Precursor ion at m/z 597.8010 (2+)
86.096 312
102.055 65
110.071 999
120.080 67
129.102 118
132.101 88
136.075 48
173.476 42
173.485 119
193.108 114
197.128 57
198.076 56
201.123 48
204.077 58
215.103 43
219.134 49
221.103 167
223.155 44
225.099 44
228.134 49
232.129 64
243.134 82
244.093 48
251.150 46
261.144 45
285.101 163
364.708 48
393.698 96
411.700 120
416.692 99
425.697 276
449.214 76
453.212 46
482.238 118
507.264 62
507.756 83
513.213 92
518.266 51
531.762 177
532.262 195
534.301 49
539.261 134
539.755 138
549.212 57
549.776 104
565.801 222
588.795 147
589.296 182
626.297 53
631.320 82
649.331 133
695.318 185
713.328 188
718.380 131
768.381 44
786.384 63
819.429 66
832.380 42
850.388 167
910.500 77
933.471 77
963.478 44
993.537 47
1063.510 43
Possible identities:
1) HM[+15.9949]IDLSHINV (firm)
Modified residues: oxidation on M2 | Monoisotopic mass: 1193.5863 Da | Intensity explained: 62% | Cleavages seen: 7 of 9 | Order not shown by the fragments: H1-M2, I3-D4
Assigned peaks: 232.129: y2 | 910.500: y8 | 285.101: b2 | 513.213: b4 | 626.297: b5 | 713.328: b6 | 850.388: b7 | 425.697: b7^2 | 963.478: b8 | 482.238: b8^2 | 539.261: b9^2 | 215.103: y2-NH3 | 993.537: y9-CH4SO | 221.103: b2-CH4SO | 449.214: b4-CH4SO | 649.331: b6-CH4SO | 695.318: b6-H2O | 786.384: b7-CH4SO | 832.380: b7-H2O | 416.692: b7-H2O^2 | 565.801: p-CH4SO^2 | 588.795: p-H2O^2 | 201.123: internal-LS | 223.155: internal-HI-CO | 225.099: internal-SH | 228.134: internal-IN | 251.150: internal-HI | 453.212: internal-DLSH | 86.096: immonium L/I | 110.071: immonium H | 589.296: p-H2O^2 iso1
Likely co-fragmented peptide: KM[+15.9949]LESITNEL (2+, m/z 597.31): 132.101: y1 | 261.144: y2 | 518.266: b4 | 718.380: b6 | 819.429: b7 | 933.471: b8

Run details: This one is from Homo sapiens. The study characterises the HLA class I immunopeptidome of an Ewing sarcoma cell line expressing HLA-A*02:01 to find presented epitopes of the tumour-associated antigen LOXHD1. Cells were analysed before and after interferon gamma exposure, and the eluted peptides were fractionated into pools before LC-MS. HLA-I complexes from SK-N-MC/HLA-A*02:01 cells were immunoprecipitated (bb7.2 then w6/32) and acid-eluted. Peptides were fractionated on monolithic C18 RP-HPLC into pools, then analysed label-free on an Orbitrap Fusion. Sample details: run type: fraction series; strain: SK-N-MC expressing HLA-A*02:01; material: cells; health: Ewing sarcoma; treatment: interferon gamma; dose: 100 IU/mL; time: 24 h; extract: HLA class I peptides (bb7.2 immunoprecipitation); fraction: 2. There was no protease digestion in this experiment. The instrument was Orbitrap Fusion, and the fragmentation method was HCD.